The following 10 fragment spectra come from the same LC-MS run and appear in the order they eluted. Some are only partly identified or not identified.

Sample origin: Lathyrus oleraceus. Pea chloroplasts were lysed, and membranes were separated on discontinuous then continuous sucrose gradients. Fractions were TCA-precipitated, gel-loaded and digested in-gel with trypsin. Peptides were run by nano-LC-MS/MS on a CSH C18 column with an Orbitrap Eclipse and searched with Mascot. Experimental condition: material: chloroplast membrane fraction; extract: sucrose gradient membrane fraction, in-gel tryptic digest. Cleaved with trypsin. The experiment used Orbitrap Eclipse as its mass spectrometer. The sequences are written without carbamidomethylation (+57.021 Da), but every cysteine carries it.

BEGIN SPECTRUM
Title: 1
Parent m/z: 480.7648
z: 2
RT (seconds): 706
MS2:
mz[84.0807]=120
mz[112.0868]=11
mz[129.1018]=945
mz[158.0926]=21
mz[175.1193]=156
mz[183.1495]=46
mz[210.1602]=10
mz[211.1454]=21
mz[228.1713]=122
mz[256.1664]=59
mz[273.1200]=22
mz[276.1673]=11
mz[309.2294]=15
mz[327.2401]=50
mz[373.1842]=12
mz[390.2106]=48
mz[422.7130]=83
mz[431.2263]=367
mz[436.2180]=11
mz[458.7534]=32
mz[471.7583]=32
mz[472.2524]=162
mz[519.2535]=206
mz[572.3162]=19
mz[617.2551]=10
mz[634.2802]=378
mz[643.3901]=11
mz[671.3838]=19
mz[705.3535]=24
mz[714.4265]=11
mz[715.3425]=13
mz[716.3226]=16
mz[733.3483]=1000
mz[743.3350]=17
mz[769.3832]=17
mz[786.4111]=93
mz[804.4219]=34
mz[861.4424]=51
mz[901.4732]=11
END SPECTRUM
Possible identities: unidentified
Seems to contain ions of: VKVDENTR, 2+, precursor 480.76. Ions: y1 175.1193, b2 228.1713, y2 276.1673, b3 327.2401, y3 390.2106, y4 519.2535, y5 634.2802, y6 733.3483, y7 861.4424

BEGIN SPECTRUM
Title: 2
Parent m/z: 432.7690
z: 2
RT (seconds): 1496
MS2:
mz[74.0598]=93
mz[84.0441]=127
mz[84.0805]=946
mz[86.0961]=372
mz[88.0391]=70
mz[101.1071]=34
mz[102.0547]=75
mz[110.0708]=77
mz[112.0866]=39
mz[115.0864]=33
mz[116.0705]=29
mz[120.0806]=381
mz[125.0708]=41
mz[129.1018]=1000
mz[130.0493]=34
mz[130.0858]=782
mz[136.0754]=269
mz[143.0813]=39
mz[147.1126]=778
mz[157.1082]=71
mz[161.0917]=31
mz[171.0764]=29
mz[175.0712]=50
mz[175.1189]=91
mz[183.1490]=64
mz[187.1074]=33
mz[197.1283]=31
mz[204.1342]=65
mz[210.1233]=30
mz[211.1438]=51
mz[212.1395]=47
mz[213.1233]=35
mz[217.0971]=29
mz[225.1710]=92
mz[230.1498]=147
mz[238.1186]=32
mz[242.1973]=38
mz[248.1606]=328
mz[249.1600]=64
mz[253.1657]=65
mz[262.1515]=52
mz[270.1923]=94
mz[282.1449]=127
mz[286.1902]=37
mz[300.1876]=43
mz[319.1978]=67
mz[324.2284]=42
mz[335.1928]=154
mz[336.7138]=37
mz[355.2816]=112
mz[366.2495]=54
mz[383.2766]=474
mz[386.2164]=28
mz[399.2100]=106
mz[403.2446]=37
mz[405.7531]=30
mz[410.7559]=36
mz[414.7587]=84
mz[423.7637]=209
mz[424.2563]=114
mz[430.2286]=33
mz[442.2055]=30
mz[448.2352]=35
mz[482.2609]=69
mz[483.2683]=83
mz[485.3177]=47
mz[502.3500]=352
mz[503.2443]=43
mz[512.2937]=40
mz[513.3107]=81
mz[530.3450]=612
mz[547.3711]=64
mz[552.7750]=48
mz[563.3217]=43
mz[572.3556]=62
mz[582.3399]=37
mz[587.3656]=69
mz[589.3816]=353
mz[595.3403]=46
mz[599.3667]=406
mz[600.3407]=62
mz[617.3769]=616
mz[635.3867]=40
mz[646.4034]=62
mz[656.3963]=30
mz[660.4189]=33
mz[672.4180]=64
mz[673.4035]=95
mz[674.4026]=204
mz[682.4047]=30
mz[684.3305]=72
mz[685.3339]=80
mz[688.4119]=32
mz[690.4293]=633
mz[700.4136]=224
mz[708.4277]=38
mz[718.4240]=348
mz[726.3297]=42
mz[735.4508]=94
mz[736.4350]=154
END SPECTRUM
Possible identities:
1. RLLFSTK | 99%
Modifications: none
Molecular formula: C40H69N11O10
Mass error: +0.6 ppm
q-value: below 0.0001
Protein match: Photosystem I reaction center subunit VIII (psaI, P17227)
Residues the ladder does not order: none
Labelled peaks:
y1-H2O 129.1018
immonium K-NH3 84.0805
y1-NH3 130.0858
y1 147.1126
a6 690.4293
b5 617.3769
b4 530.3450
b3 383.2766
b5-H2O 599.3667
immonium F 120.0806
immonium L/I 86.0961
a5 589.3816
a4 502.3500
b6 718.4240
y2 248.1606
b6-H2O 700.4136
precursor-H2O++ 423.7637
y3 335.1928
y2-H2O 230.1498
precursor-NH3++ 424.2563
a3 355.2816
b2 270.1923
immonium T 74.0598
y4 482.2609
b2-NH3 253.1657
b3-NH3 366.2495
y5 595.3403
b5-H2O++ 300.1876
immonium R-NH3 112.0866
a2 242.1973
y6 708.4277
immonium K 101.1071

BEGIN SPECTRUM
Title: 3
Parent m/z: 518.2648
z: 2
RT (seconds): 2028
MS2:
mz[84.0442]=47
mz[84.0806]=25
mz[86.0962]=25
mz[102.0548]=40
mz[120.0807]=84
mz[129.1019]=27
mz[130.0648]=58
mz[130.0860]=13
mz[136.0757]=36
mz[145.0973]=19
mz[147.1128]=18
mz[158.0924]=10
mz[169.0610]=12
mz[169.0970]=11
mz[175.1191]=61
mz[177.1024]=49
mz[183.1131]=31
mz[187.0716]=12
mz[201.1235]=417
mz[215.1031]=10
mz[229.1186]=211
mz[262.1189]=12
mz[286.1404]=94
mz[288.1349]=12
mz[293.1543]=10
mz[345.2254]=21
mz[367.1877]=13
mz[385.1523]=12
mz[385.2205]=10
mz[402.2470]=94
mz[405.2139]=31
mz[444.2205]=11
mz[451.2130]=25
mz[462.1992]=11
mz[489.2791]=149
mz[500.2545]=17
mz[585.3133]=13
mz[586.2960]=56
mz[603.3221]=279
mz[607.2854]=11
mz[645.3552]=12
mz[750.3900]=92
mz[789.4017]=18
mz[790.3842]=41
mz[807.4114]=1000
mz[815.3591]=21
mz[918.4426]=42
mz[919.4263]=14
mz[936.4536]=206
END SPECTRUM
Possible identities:
1. VEGFNSGGLR | 99%
Modifications: none
Molecular formula: C44H70N14O15
Mass error: +0.5 ppm
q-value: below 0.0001
Protein match: S1 motif domain-containing protein (KIW84_052914, A0A9D4WRB1)
Residues the ladder does not order: G8-L9
Labelled peaks:
y8 807.4114
a2 201.1235
y6 603.3221
b2 229.1186
y9 936.4536
y5 489.2791
b3 286.1404
y4 402.2470
y7 750.3900
immonium F 120.0807
y1 175.1191
y6-NH3 586.2960
immonium E-H2O 84.0442
y9-H2O 918.4426
y8-NH3 790.3842
immonium E 102.0548
immonium L/I 86.0962
y3 345.2254
y8-H2O 789.4017
y9-NH3 919.4263
y7-NH3++ 367.1877
y6-H2O 585.3133
internal EG 187.0716
internal EG-H2O 169.0610
internal FN 262.1189
y4-NH3 385.2205
y1-NH3 158.0924

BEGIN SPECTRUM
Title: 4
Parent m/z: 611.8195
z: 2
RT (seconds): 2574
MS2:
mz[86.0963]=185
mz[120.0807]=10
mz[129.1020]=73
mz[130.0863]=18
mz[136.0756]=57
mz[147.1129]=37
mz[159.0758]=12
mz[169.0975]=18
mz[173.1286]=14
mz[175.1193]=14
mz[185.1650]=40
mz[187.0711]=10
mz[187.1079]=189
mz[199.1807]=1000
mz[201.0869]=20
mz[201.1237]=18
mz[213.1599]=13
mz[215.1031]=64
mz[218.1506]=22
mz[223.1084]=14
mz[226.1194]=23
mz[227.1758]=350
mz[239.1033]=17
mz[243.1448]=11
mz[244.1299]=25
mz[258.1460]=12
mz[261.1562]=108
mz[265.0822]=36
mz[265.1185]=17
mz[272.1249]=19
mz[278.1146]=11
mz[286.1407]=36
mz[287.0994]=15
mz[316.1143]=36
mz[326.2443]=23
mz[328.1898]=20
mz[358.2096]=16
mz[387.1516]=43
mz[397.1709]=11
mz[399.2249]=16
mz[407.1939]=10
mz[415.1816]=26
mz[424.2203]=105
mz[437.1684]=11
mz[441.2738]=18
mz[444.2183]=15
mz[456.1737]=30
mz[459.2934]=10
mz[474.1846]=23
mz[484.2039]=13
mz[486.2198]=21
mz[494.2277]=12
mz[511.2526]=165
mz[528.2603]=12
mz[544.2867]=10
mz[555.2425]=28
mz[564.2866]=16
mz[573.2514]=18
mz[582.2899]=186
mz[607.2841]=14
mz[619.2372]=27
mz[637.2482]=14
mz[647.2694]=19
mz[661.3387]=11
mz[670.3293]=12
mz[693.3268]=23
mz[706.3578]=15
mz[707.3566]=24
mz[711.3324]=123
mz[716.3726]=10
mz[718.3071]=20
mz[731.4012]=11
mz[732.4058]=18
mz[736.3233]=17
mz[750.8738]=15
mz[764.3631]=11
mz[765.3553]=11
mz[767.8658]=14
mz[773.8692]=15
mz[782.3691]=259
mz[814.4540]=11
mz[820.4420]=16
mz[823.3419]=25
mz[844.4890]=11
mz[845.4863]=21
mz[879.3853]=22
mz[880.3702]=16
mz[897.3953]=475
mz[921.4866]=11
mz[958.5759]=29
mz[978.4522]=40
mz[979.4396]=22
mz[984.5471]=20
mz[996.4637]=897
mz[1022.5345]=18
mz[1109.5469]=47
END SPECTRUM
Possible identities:
1. LIVDAEASYNK | 99%
Modifications: none
Molecular formula: C54H87N13O19
Mass error: +0.3 ppm
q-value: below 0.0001
Protein match: NADH dehydrogenase [ubiquinone] 1 beta subcomplex subunit 9 (KIW84_050111, A0A9D5A8Y8)
Residues the ladder does not order: none
Labelled peaks:
a2 199.1807
y9 996.4637
y8 897.3953
b2 227.1758
y7 782.3691
internal VD-CO 187.1079
y5 582.2899
immonium L/I 86.0963
y4 511.2526
y6 711.3324
y2 261.1562
y3 424.2203
y1-H2O 129.1020
internal VD 215.1031
immonium Y 136.0756
y10 1109.5469
internal DAEA 387.1516
y9-H2O 978.4522
internal IV-CO 185.1650
y1 147.1129
internal VDA 286.1407
internal DAE 316.1143
internal VDAE 415.1816
y2-NH3 244.1299
y6-H2O 693.3268
b3 326.2443
y8-H2O 879.3853
y9-NH3 979.4396
internal IVD 328.1898
internal AE 201.0869
internal AEA 272.1249
b4 441.2738
y1-NH3 130.0863
y8-NH3 880.3702
internal IVDA 399.2249
internal IV 213.1599
internal AS 159.0758
y4-NH3 494.2277
y7-H2O 764.3631
internal YN 278.1146
y2-H2O 243.1448
internal DA 187.0711
y3-NH3 407.1939

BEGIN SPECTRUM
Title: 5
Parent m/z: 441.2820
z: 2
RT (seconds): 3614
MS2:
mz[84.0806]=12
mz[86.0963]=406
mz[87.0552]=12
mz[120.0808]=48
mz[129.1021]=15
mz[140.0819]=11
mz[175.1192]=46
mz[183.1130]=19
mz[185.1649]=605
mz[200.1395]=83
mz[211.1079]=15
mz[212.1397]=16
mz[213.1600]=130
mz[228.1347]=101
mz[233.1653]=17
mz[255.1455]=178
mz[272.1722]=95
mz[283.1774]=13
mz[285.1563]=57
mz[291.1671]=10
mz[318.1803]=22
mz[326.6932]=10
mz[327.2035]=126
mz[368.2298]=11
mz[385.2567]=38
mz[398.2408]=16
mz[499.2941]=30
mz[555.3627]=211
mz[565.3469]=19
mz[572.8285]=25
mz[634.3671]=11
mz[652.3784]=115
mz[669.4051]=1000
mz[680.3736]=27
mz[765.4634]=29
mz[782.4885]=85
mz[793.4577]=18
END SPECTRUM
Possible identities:
1. VINLGLPR | 99%
Modifications: none
Molecular formula: C40H72N12O10
Mass error: +0.0 ppm
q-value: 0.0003
Protein match: Large ribosomal subunit protein uL5c (KIW84_033537, A0A9D4XXV9)
Residues the ladder does not order: L4-G5
Labelled peaks:
y6 669.4051
a2 185.1649
immonium L/I 86.0963
y5 555.3627
y2-NH3 255.1455
b2 213.1600
b3 327.2035
y6-NH3 652.3784
internal IN 228.1347
y2 272.1722
y7 782.4885
internal IN-CO 200.1395
internal NLG 285.1563
y1 175.1192
y3 385.2567
y7-NH3 765.4634
internal INLG 398.2408
immonium N 87.0552
y3-NH3 368.2298
y6-NH3++ 326.6932

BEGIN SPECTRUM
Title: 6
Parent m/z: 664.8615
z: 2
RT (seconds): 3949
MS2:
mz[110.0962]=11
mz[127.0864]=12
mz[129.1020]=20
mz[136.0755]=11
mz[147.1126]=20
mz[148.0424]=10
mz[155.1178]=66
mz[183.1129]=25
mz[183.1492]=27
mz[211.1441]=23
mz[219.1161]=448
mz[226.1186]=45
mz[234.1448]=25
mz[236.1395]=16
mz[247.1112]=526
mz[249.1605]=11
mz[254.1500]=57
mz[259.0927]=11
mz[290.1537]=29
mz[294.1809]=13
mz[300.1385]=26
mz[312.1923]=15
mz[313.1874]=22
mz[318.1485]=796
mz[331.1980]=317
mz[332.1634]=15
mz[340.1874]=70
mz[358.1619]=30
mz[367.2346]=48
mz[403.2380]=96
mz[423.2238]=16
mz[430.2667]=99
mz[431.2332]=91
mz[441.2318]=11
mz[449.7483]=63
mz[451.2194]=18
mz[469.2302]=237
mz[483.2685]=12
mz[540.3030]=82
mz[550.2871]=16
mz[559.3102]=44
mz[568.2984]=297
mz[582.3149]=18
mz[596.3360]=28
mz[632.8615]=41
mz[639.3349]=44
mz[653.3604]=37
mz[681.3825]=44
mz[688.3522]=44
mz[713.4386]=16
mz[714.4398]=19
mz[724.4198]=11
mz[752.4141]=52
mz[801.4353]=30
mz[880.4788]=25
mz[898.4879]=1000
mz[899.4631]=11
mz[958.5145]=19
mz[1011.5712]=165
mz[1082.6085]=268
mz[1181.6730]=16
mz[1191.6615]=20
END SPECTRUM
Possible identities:
1. M(ox)VAIPLEEVPSK | 99%
Modifications: oxidation on M1
Molecular formula: C59H101N13O19S
Mass error: +2.0 ppm
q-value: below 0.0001
Protein match: Rhodanese domain-containing protein (KIW84_041506, A0A9D5ARN7)
Residues the ladder does not order: none
Labelled peaks:
y8 898.4879
b3 318.1485
b2 247.1112
a2 219.1161
y3 331.1980
internal PLEEV 568.2984
y10 1082.6085
internal PLEE 469.2302
y9 1011.5712
y4 430.2667
a4 403.2380
b4 431.2332
internal PLE 340.1874
y8++ 449.7483
b3-CH4SO 254.1500
b4-CH4SO 367.2346
y5 559.3102
y6 688.3522
precursor-CH4SO++ 632.8615
internal EEV 358.1619
y7 801.4353
a3 290.1537
internal IP-CO 183.1492
b3-H2O 300.1385
y2 234.1448
b2-CH4SO 183.1129
y8-H2O 880.4788
internal IP 211.1441
y3-H2O 313.1874
y1 147.1126
y1-H2O 129.1020
y11 1181.6730
internal EE 259.0927
b8 899.4631
y8-NH3++ 441.2318

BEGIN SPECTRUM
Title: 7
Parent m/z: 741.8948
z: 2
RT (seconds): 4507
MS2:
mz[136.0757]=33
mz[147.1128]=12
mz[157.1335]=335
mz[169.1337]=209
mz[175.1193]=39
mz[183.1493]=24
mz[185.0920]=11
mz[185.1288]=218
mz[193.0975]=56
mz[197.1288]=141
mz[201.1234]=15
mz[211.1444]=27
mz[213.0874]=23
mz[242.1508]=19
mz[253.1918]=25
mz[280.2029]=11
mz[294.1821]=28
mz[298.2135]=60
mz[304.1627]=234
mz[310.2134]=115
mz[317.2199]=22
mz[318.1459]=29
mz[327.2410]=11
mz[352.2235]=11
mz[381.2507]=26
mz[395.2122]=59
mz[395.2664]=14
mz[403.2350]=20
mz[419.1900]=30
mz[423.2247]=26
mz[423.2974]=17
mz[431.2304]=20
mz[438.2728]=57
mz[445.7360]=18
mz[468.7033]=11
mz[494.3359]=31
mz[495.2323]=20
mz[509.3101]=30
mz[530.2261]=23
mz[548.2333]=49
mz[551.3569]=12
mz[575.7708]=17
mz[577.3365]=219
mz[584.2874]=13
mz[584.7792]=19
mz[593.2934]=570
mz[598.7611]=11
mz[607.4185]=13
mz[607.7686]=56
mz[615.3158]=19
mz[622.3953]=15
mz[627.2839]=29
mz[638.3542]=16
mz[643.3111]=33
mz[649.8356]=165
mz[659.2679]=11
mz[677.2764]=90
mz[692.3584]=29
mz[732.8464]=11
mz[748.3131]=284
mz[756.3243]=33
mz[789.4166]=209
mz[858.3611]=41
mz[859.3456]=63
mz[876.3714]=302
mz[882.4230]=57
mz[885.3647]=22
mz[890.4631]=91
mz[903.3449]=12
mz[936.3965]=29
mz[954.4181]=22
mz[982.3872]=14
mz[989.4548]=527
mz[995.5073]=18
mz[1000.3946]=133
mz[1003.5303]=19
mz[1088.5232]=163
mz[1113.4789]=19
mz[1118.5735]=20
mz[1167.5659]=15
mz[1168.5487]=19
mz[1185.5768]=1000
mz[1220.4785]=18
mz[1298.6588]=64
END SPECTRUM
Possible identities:
1. AILPVLQAEEDER | 99%
Modifications: none
Molecular formula: C64H107N17O23
Mass error: +1.7 ppm
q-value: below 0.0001
Protein match: NADH dehydrogenase [ubiquinone] 1 alpha subcomplex subunit 13 (KIW84_063502, A0A9D5A6W5)
Residues the ladder does not order: A1-I2
Labelled peaks:
y10 1185.5768
y10++ 593.2934
y8 989.4548
a2 157.1335
y7 876.3714
y6 748.3131
y2 304.1627
b2 185.1288
internal PV-CO 169.1337
y11++ 649.8356
y9 1088.5232
internal PV 197.1288
internal LPV 310.2134
y5 677.2764
y11 1298.6588
y7-NH3 859.3456
b3 298.2135
internal PVLQ 438.2728
y4 548.2333
y7-H2O 858.3611
y1 175.1193
b5 494.3359
internal PVLQA 509.3101
y3 419.1900
internal LP 211.1444
internal LP-CO 183.1493
y4-H2O 530.2261
y8++ 495.2323
internal LQ 242.1508
y10-NH3 1168.5487
y10-NH3++ 584.7792
internal ILPV 423.2974
internal PVLQAE 638.3542
y10-H2O 1167.5659
b4 395.2664
y10-H2O++ 584.2874
b6 607.4185
b3-H2O 280.2029
y5-H2O 659.2679

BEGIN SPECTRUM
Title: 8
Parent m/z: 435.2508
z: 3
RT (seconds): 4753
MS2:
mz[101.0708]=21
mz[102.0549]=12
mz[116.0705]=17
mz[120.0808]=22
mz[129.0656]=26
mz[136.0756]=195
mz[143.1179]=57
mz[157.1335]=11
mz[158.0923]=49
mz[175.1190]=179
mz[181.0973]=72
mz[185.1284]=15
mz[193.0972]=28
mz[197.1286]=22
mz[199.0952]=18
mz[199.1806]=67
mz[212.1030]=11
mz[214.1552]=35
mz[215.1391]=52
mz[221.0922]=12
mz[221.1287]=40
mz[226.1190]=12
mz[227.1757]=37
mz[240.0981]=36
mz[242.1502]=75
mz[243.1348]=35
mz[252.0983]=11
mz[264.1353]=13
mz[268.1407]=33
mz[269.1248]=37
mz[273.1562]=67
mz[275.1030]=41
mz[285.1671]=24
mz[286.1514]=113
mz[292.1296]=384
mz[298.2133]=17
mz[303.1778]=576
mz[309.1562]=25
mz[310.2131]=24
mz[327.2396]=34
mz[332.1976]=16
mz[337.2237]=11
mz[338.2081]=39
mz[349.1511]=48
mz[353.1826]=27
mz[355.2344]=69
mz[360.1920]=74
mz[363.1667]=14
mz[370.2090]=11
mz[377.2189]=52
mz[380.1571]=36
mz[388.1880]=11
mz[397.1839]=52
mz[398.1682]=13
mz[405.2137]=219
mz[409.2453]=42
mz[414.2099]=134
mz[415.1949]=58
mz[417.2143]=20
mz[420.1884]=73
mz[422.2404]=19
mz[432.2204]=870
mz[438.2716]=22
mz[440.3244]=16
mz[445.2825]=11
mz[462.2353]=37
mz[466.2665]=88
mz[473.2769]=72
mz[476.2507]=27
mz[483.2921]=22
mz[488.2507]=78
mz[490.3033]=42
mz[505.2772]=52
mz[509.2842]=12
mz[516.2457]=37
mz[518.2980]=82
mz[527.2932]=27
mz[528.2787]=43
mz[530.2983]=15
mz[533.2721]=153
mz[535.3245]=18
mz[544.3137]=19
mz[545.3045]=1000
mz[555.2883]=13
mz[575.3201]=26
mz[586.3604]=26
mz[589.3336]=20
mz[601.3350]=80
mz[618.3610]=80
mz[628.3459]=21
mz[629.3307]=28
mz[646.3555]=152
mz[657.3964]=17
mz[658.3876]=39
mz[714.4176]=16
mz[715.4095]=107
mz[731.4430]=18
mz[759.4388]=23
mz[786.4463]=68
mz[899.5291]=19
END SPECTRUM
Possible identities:
1. YQILAGIIEQR | 99%
Modifications: none
Molecular formula: C59H98N16O17
Mass error: +0.8 ppm
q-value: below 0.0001
Protein match: Protein RETICULATA-RELATED 4 (KIW84_074924, A0A9D5A168)
Residues the ladder does not order: Y1-Q2
Labelled peaks:
y4 545.3045
y3 432.2204
y2 303.1778
b2 292.1296
b3 405.2137
immonium Y 136.0756
y1 175.1190
b6 646.3555
y3-H2O 414.2099
y2-NH3 286.1514
y6 715.4095
b4 518.2980
a6 618.3610
internal QI 242.1502
internal QIL 355.2344
y7 786.4463
y4++ 273.1562
internal IL-CO 199.1806
y3-NH3 415.1949
a3 377.2189
internal IE-CO 215.1391
y1-NH3 158.0923
y4-NH3 528.2787
a4 490.3033
b2-NH3 275.1030
y5 658.3876
y9+++ 338.2081
internal IL 227.1757
internal QI-CO 214.1552
internal IE 243.1348
b6-NH3 629.3307
y4-H2O 527.2932
internal AG 129.0656
y2-H2O 285.1671
b7 759.4388
immonium Q 101.0708
b6-H2O 628.3459
b5 589.3336
y8 899.5291
a7 731.4430
internal ILA 298.2133
internal LA 185.1284
a2 264.1353
immonium E 102.0549
b3-NH3 388.1880
internal LA-CO 157.1335

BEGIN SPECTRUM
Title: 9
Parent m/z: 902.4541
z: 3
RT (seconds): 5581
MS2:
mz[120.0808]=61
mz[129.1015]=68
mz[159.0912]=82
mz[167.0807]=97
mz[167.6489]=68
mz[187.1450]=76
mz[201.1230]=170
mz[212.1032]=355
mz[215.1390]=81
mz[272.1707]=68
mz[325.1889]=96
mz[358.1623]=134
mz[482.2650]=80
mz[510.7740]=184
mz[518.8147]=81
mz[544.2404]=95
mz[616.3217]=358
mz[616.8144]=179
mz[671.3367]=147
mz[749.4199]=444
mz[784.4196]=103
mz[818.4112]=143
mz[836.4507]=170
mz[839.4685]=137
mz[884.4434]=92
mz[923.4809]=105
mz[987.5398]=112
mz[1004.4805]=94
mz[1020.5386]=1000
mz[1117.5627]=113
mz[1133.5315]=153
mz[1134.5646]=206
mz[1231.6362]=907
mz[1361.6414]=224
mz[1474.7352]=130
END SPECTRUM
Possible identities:
1. DLEWFKQEGVEIPNPSSPGITYAK | 90%
Modifications: none
Molecular formula: C124H185N29O39
Mass error: +0.7 ppm
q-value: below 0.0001
Protein match: Inactive heme oxygenase 2 (KIW84_060302, A0A9D4W1Y8)
Residues the ladder does not order: D1-E3, F5-G9, V10-E11, P13-N14, P18-I20, T21-K24
Labelled peaks:
y10 1020.5386
y12 1231.6362
y7 749.4199
y12++ 616.3217
internal PN 212.1032
b11 1361.6414
y10++ 510.7740
a2 201.1230
y8 836.4507
b9 1133.5315
b3 358.1623
b12 1474.7352
y11-NH3 1117.5627
y9 923.4809
internal IPN 325.1889
b4 544.2404
immonium W 159.0912
internal IT 215.1390
y4 482.2650
internal IT-CO 187.1450
y1-H2O 129.1015
immonium F 120.0808

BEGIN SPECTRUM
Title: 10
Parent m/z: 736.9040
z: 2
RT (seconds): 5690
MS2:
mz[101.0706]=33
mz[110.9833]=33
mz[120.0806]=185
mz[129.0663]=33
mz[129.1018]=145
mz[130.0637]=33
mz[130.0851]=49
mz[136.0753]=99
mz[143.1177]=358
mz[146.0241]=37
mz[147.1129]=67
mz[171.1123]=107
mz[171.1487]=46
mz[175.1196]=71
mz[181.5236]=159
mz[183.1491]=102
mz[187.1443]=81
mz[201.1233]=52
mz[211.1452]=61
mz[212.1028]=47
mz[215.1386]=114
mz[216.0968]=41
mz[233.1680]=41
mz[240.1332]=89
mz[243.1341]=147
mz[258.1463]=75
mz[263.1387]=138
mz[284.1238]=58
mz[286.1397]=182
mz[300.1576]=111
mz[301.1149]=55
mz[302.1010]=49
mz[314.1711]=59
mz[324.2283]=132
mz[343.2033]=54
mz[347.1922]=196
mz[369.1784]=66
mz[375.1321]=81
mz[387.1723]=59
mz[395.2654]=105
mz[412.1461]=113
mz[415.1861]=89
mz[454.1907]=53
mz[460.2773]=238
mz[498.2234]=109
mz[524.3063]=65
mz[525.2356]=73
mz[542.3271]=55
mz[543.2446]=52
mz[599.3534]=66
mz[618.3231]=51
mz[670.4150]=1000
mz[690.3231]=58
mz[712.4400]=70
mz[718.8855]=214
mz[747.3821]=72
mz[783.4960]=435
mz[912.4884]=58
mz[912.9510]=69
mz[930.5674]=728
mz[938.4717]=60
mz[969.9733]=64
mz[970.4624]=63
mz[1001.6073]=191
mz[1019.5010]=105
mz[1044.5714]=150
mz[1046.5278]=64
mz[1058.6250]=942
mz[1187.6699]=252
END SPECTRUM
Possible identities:
1. GDLEGAFLPIIAEK | 99%
Modifications: none
Molecular formula: C68H109N15O21
Mass error: +0.8 ppm
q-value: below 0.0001
Protein match: Probable alanine--tRNA ligase, chloroplastic (KIW84_050017, A0A9D5A8U8)
Residues the ladder does not order: G1-L3, P9-I10, A12-E13
Labelled peaks:
y6 670.4150
y10 1058.6250
y8 930.5674
y7 783.4960
y11 1187.6699
y4 460.2773
y3 347.1922
y9 1001.6073
immonium F 120.0806
b3 286.1397
internal LE 243.1341
y1-H2O 129.1018
internal LPI 324.2283
internal LE-CO 215.1386
internal LEG 300.1576
internal PIIA 395.2654
internal LP-CO 183.1491
b4 415.1861
a3 258.1463
b6-H2O 525.2356
y1 147.1129
internal PIIAE 524.3063
internal LP 211.1452
internal IAE 314.1711
b5-H2O 454.1907
b6 543.2446
y1-NH3 130.0851
internal GA-CO 101.0706
internal GA 129.0663